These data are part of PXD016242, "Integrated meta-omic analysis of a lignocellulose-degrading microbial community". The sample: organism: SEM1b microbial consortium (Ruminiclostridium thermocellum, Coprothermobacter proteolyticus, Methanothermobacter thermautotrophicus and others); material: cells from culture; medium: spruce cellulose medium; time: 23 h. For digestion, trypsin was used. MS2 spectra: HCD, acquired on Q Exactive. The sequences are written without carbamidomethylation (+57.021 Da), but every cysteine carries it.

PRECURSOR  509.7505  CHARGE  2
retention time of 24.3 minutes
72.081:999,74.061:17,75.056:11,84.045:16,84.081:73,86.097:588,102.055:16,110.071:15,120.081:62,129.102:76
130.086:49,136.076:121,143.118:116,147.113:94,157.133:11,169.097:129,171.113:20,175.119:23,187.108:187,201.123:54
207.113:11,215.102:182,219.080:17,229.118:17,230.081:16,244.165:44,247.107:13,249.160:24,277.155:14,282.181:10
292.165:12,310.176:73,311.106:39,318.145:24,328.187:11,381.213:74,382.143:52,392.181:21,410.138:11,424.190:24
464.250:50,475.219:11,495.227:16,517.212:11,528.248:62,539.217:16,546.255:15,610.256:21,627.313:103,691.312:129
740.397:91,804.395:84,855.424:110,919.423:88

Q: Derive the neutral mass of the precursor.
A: 1017.486 Da; that is (m/z − 1.00728) times 2.

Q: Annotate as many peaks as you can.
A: y1 (147.113) | y2 (310.176) | y3 (381.213) | y4 (528.248) | y5 (691.312) | y6 (804.395) | y7 (919.423) | b2 (215.102) | b3 (328.187) | y1-H2O (129.102) | y1-NH3 (130.086) | y2-H2O (292.165) | y4-CH4SO (464.250) | y5-CH4SO (627.313) | y6-CH4SO (740.397) | y7-CH4SO (855.424) | a2 (187.108) | DI-CO internal (201.123) | M[Oxidation]A internal (219.080) | DI internal (229.118) | IY-CO internal (249.160) | IY internal (277.155) | YM[Oxidation] internal (311.106) | YM[Oxidation]A internal (382.143) | DIY internal (392.181) | IYM[Oxidation] internal (424.190) | IYM[Oxidation]A internal (495.227) | DIYM[Oxidation] internal (539.217) | immonium V (72.081) | immonium K-NH3 (84.081) | immonium L/I (86.097) | immonium Y (136.076)

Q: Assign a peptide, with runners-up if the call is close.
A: VDIYM[Oxidation]AYK
Estimated probability: 99%
Other contenders: none found